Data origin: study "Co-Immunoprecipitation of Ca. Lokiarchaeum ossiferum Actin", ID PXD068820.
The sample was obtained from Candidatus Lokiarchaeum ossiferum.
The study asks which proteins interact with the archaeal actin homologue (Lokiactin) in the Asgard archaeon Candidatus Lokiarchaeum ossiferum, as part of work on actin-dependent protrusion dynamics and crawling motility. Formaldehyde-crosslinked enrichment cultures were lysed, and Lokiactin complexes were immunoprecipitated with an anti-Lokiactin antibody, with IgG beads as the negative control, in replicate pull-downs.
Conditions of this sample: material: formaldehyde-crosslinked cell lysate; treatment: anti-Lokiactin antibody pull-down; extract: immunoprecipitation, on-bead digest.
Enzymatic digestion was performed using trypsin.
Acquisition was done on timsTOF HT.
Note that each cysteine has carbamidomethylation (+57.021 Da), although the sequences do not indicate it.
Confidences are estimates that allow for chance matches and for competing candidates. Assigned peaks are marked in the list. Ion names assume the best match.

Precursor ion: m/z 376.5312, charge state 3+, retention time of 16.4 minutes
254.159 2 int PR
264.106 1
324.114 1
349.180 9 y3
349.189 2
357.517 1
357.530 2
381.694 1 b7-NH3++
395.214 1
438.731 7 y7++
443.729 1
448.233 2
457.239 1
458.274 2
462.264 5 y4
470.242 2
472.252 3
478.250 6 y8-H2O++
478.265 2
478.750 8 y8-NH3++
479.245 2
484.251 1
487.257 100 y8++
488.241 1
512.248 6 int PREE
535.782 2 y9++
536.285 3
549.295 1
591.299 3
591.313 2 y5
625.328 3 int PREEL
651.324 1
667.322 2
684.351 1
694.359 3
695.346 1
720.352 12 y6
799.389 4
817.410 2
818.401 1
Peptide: GPPREELSSR, probability 0.99
Mods: none | Elemental formula: C46H78N16O17 | Theoretical neutral mass: 1126.5731 Da | Matched intensity: 76% | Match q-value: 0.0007 | Specificity: one end was not made by the enzyme